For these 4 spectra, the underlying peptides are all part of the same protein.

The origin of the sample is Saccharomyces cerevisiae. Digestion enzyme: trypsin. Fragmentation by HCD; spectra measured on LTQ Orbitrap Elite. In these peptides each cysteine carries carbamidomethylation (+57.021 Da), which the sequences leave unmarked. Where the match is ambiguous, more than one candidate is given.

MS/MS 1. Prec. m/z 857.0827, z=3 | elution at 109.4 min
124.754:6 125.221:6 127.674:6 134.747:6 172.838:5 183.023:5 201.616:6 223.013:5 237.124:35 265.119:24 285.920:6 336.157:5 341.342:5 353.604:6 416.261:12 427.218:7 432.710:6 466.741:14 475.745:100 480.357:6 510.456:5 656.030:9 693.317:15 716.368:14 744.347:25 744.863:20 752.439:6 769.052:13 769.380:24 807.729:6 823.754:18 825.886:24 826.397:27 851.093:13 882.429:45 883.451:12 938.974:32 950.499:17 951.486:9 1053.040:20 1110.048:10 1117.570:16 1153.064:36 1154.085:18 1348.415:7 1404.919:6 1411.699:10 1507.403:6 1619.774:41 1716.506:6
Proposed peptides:
  TYAEK(+100.02)ILYGHLDDPHGQDIQR, 90%
Assignments: a2 = 237.124; b2 = 265.119; b3 = 336.157; y3 = 416.261; y7 2+ = 427.218; y8-H2O 2+ = 466.741; y8 2+ = 475.745; b5 = 693.317; y6 = 716.368; y13 2+ = 744.347; y19 3+ = 769.052; y14 2+ = 825.886; precursor-H2O 3+ = 851.093; y15 2+ = 882.429; y16 2+ = 938.974; y8 = 950.499; y17 2+ = 1053.040; y19 2+ = 1153.064; b13 = 1619.774

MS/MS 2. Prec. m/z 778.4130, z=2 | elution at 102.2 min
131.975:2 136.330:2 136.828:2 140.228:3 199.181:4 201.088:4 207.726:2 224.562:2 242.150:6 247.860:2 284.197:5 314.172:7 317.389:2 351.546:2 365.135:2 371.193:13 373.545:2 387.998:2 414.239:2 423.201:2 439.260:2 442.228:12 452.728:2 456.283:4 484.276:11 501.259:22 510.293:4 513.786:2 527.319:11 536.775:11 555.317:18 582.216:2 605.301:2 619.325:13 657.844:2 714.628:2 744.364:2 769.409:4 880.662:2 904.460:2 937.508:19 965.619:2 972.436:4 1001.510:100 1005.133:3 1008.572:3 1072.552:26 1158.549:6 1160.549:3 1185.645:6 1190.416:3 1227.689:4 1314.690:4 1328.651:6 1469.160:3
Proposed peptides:
  GLAELAPGK(+100.02)PVTM(+15.99)R, 90%
Assignments: internal AE = 201.088; b3 = 242.150; internal LAE = 314.172; b4 = 371.193; y3 = 423.201; y7 2+ = 452.728; a5 = 456.283; b5 = 484.276; y8 2+ = 501.259; a6 = 527.319; y9 2+ = 536.775; b6 = 555.317; y5 = 619.325; y11 2+ = 657.844; precursor-H2O 2+ = 769.409; y7 = 904.460; b9 = 937.508; y8 = 1001.510; y9 = 1072.552; y10 = 1185.645; y11 = 1314.690

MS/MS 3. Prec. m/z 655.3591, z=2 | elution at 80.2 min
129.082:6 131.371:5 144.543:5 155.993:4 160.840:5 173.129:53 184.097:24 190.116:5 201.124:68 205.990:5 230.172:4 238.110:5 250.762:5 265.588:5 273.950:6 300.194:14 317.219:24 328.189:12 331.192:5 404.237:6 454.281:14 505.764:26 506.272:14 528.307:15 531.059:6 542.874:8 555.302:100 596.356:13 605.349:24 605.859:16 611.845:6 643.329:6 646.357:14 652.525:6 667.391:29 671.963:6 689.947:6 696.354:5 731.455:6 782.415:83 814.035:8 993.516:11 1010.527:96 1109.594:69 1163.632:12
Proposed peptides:
  SIVK(+100.02)DAAAHGLK, 90%
Assignments: a2 = 173.129; b2 = 201.124; b3 = 300.194; y3 = 317.219; internal VK(+100.02) = 328.189; y4 = 454.281; y9 2+ = 505.764; b4 = 528.307; y10 2+ = 555.302; y6 = 596.356; y11 2+ = 611.845; b5 = 643.329; precursor-H2O 2+ = 646.357; y7 = 667.391; b6-H2O = 696.354; y8 = 782.415; b9 = 993.516; y9 = 1010.527; y10 = 1109.594

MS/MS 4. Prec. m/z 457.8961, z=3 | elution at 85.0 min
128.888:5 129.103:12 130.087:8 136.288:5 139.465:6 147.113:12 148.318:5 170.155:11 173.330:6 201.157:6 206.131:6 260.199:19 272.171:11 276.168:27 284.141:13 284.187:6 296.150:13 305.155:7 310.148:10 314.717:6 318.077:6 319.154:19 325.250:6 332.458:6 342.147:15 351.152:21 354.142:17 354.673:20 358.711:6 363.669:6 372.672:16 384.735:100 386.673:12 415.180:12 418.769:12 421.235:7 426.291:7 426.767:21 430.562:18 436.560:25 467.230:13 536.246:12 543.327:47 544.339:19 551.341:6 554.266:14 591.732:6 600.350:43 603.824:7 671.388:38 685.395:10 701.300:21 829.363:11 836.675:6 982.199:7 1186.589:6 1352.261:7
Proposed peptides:
  TDHISM(+15.99)AGPWLK, 99%
Assignments: y1-H2O = 129.103; y1-NH3 = 130.087; y1 = 147.113; y2 = 260.199; y4 2+ = 272.171; b6-H2O 2+ = 342.147; b6 2+ = 351.152; b3 = 354.142; b7 2+ = 386.673; b8 2+ = 415.180; b4 = 467.230; b5-H2O = 536.246; y4 = 543.327; b5 = 554.266; y5 = 600.350; y6 = 671.388; b6 = 701.300; b8 = 829.363

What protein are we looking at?
Aconitate hydratase, mitochondrial (ACO1, P19414).

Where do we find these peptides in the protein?
TYAEKILYGHLDDPHGQDIQR (60-80), SIVKDAAAHGLK (395-406), TDHISMAGPWLK (591-602), GLAELAPGKPVTMR (725-738).

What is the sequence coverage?
Sequence coverage: 59/778 residues, 8%.